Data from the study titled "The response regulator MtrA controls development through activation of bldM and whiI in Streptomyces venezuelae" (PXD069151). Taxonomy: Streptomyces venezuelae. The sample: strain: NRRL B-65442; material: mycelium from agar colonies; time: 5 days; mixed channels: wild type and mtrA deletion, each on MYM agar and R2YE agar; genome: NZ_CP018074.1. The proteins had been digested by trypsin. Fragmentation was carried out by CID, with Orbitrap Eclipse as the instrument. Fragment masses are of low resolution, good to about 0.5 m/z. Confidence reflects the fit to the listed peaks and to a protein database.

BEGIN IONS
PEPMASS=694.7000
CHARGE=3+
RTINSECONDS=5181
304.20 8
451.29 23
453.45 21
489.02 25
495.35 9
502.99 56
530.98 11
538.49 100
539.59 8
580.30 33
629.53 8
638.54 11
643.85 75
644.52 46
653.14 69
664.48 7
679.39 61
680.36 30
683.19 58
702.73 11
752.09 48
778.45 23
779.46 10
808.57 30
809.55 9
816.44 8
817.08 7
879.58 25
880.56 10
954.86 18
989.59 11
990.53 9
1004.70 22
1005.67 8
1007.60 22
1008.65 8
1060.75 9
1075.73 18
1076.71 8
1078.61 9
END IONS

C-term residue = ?
Arginine [R].

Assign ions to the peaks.
304.20 is y2, 451.29 is y3, 453.45 is b6++, 495.35 is y8-H2O++, 502.99 is b7++, 530.98 is y9-H2O++, 538.49 is b8++, 580.30 is y4, 643.85 is b10-H2O++, 653.14 is b10++, 679.39 is y5, 680.36 is y5 isotope, 702.73 is b11++, 752.09 is b12++, 778.45 is y6, 779.46 is y6 isotope, 808.57 is b5, 809.55 is b5 isotope, 816.44 is b13++, 879.58 is y7, 880.56 is y7 isotope, 954.86 is b15++, 989.59 is y8-H2O, 990.53 is y8-H2O isotope, 1004.70 is b7, 1005.67 is b7 isotope, 1007.60 is y8, 1008.65 is y8 isotope, 1075.73 is b8, 1076.71 is b8 isotope, 1078.61 is y9

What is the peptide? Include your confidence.
[+304.2071]-IFEGGPVAQTVVEM[+15.9949]ER
Reliability: 99%

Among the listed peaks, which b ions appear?
b5, b6, b7, b8, b10, b11, b12, b13 and b15.